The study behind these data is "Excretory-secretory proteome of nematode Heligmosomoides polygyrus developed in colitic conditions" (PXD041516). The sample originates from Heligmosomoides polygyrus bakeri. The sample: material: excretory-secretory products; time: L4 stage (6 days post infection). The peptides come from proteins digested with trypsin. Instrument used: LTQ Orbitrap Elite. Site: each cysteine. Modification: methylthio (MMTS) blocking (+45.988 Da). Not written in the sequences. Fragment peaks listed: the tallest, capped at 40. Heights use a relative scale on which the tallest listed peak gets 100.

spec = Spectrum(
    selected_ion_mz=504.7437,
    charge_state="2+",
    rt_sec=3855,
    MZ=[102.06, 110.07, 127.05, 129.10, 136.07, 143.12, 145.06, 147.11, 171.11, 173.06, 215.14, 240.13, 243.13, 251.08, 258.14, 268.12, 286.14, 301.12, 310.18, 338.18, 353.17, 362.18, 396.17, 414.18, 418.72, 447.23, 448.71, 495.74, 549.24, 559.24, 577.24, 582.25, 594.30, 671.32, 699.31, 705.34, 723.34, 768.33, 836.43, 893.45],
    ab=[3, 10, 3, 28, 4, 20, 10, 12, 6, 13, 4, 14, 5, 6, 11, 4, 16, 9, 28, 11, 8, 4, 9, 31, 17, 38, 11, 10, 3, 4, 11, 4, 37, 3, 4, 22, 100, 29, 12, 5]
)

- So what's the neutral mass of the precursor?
  1007.473 Da. Working: subtract the proton mass 1.00728 from the m/z, then multiply by 2.

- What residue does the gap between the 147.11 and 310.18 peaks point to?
  The match is tyrosine (Y): gap 163.07, residue mass 163.06.

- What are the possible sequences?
  1. DGIEFHYK: 0.99

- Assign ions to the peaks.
  110.07 (Imm-H); 129.10 (y1-H2O); 136.07 (Imm-Y); 145.06 (a2); 147.11 (y1); 215.14 (IE-CO internal); 243.13 (IE internal); 258.14 (a3); 286.14 (b3); 310.18 (y2); 353.17 (y5-H2O²⁺); 362.18 (y5²⁺); 396.17 (EFH-H2O internal); 414.18 (EFH internal); 418.72 (y6²⁺); 447.23 (y3); 495.74 (parent-H2O²⁺); 577.24 (EFHY internal); 594.30 (y4); 671.32 (a6); 699.31 (b6); 705.34 (y5-H2O); 723.34 (y5); 836.43 (y6); 893.45 (y7)

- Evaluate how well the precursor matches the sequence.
  The deviation from the calculated m/z of 504.7429 is +1.6 ppm.

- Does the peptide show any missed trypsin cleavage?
  No missed sites.